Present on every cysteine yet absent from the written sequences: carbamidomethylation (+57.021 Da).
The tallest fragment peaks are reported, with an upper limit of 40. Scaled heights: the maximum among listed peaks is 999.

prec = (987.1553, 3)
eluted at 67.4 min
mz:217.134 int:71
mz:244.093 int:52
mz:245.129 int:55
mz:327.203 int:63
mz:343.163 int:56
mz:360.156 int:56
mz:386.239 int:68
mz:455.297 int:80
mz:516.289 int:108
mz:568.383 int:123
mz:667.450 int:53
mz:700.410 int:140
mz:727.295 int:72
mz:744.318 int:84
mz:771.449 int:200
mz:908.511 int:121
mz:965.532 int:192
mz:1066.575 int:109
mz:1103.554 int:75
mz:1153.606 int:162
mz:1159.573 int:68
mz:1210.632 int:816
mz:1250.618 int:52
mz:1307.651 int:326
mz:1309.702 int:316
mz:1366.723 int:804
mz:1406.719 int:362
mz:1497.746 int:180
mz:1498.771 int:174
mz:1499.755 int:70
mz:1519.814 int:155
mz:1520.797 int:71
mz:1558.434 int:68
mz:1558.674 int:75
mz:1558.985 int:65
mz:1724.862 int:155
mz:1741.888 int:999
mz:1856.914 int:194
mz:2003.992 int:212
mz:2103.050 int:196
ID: IASNENDIVFDPFMGVGSTGHAALNLNR
Conf.: firm
Could also be: none in contention
Calculated mass: 2958.4294 Da | Precursor error: +5.0 ppm | Bonds covered: 16 of 27 | Protein match: Methyltransferase (FUT82_07570, A0A0B7H050) | Position in protein: 189-216 | Neutral mass: 2958.444 Da | Residues whose order the peaks leave open: I1-D7, P12-F13, A23-L24, N25-R28
Fragment assignments: 217.134: internal PF-CO; 244.093: internal NE; 245.129: internal PF; 343.163: internal NDI; 360.156: internal FDP; 516.289: y(4); 700.410: y(6); 727.295: b(7)-NH3; 744.318: b(7); 771.449: y(7); 908.511: y(8); 965.532: y(9); 1066.575: y(10); 1103.554: b(10); 1153.606: y(11); 1210.632: y(12); 1309.702: y(13); 1366.723: y(14); 1497.746: y(15); 1724.862: y(17)-NH3; 1741.888: y(17); 1856.914: y(18); 2003.992: y(19); 2103.050: y(20)
Probably co-isolated: KNIVIVGFDATDDAIAAIK/2 at m/z 987.55, with 455.297: b(4); 568.383: b(5); 667.450: b(6); 1307.651: y(13); 1406.719: y(14); 1519.814: y(15)

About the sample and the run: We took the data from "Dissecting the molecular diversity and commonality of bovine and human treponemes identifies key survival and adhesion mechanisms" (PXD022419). The sample: organism: Treponema phagedenis; material: cell pellet. Proteolytic enzyme: trypsin. MS/MS acquired on Q Exactive.